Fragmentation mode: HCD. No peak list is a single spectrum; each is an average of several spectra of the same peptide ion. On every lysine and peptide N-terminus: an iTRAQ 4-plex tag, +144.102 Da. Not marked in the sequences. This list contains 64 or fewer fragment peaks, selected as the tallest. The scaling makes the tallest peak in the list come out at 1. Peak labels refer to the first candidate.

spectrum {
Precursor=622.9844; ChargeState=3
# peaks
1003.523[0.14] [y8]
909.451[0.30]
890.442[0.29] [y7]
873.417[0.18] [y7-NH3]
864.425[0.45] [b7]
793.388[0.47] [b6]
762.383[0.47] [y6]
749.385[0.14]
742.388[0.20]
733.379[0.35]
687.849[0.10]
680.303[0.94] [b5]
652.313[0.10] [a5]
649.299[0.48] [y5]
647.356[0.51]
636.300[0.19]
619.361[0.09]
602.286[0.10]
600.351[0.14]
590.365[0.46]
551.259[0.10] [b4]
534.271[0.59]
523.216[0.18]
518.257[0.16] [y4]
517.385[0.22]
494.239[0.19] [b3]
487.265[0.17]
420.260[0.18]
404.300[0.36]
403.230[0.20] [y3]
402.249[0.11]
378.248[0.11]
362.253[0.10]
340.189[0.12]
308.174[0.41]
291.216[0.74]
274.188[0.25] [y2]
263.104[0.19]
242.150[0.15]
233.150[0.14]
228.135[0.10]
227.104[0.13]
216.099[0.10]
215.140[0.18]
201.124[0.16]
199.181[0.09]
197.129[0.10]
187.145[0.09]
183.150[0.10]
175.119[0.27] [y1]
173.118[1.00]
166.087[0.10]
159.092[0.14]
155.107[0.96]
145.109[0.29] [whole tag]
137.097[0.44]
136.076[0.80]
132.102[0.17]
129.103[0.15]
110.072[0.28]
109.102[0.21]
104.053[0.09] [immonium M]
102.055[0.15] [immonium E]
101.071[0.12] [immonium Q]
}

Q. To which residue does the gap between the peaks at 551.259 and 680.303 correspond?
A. Observed difference: 129.044. Matching residue: glutamate (E). Residue mass: 129.043.

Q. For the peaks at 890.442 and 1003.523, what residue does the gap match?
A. For a gap of 113.081, the match is leucine or isoleucine (L/I), with residue mass 113.084.

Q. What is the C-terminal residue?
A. R (arginine).

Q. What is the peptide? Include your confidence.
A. FSDGEIALQIMDEVR [secure, 99%]